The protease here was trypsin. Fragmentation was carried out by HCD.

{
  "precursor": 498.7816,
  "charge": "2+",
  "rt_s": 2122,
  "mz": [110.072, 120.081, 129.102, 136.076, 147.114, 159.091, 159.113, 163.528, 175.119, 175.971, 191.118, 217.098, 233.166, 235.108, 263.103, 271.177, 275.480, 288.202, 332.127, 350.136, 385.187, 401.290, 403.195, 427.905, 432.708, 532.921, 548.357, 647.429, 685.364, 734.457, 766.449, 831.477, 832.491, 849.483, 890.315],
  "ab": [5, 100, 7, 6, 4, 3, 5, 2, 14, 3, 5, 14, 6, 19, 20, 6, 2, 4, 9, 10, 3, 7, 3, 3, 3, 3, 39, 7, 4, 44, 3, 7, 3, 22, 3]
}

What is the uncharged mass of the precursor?
By the relation M = (m/z − 1.00728) × 2, M is 995.549 Da.

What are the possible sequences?
FDSVFILR
P(correct): 0.99

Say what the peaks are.
  120.081 F immonium
  175.119 y1
  235.108 a2
  263.103 b2
  271.177 y2-NH3
  288.202 y2
  332.127 b3-H2O
  350.136 b3
  401.290 y3
  548.357 y4
  647.429 y5
  734.457 y6
  831.477 y7-H2O
  849.483 y7

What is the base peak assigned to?
The ion F immonium accounts for m/z 120.081: the immonium ion of phenylalanine.

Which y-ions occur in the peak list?
y1, y2, y3, y4, y5, y6 and y7.